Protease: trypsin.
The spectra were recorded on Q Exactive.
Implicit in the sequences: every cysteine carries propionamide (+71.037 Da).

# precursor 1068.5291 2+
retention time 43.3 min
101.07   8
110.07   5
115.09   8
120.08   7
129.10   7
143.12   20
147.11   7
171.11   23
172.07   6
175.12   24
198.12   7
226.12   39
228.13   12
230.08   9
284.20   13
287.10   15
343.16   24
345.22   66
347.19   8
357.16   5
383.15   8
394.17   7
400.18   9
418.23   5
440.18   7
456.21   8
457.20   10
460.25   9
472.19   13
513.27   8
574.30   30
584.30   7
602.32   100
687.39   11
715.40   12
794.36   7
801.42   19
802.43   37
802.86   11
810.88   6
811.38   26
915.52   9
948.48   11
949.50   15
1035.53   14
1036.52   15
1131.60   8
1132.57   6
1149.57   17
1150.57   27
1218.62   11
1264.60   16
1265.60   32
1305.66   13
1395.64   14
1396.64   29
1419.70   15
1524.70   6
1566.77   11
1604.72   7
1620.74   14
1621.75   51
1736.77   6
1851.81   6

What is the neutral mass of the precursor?
Result 2135.044 Da; calc: (m/z − 1.00728) × 2.

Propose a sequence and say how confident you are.
GLNGDLFNSSSEISLPSAAEK [high, 98%]

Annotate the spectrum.
147.11 y1; 347.19 y3; 418.23 y4; 602.32 y6; 715.40 y7; 802.43 y8; 915.52 y9; 1131.60 y11; 1218.62 y12; 1305.66 y13; 1419.70 y14; 1566.77 y15; 171.11 b2; 457.20 b5; 129.10 y1-H2O; 584.30 y6-H2O; 440.18 b5-NH3; 143.12 a2; 287.10 int NGD; 400.18 int LNGD; 120.08 immonium F
Apparently also in the isolation window: GLINDPQMDNSFNINDGLR (2+, m/z 1067.01): 175.12 y1; 284.20 b3; 345.22 y3; 460.25 y4; 513.27 b5; 574.30 y5; 801.42 y7; 1035.53 y9; 1149.57 y10; 1264.60 y11; 1395.64 y12; 1620.74 y14